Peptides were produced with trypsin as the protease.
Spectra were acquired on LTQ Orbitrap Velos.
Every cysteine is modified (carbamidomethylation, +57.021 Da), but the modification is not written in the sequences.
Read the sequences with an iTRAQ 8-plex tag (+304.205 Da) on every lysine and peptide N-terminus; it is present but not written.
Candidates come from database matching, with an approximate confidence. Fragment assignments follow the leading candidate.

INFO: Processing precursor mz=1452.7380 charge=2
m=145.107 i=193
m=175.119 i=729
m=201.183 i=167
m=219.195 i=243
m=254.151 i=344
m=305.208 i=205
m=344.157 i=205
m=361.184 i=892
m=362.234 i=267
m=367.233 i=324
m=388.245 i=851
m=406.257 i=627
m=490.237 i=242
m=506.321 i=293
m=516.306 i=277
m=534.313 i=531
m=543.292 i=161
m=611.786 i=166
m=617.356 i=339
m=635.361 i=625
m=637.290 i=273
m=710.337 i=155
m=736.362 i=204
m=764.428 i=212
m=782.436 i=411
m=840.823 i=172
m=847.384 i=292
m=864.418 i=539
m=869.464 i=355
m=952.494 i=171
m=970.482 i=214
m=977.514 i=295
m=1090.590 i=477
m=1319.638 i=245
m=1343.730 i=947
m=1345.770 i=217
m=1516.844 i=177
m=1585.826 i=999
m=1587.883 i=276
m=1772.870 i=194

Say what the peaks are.
m/z 175.119: y1 +R
m/z 361.184: y3 +GE
m/z 637.290: y5 +FE
m/z 736.362: y6 +V
m/z 864.418: y7 +Q
m/z 977.514: y8 +I
m/z 1090.590: y9 +L
m/z 1343.730: y12 +PGV
m/z 1585.826: y14 +NQ
m/z 406.257: b1 +T
m/z 534.313: b2 +Q
m/z 635.361: b3 +T
m/z 782.436: b4 +F
m/z 869.464: b5 +S
m/z 1319.638: b9
m/z 344.157: y3-NH3
m/z 847.384: y7-NH3
m/z 516.306: b2-H2O
m/z 617.356: b3-H2O
m/z 764.428: b4-H2O
m/z 952.494: b6-H2O
m/z 506.321: a2
m/z 254.151: internal PGV
m/z 367.233: internal PGVL

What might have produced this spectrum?
TQTFSTYADNQPGVLIQVFEGER
Estimated confidence: firm, 99%

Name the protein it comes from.
Protein heat shock protein Hsp70 (HSP70A, B7FQ84), residues 427 to 449.

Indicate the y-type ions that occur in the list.
y1, y3, y5, y6, y7, y8, y9, y12 and y14.

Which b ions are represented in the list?
b1, b2, b3, b4, b5 and b9.

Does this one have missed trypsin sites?
Missed sites: 0.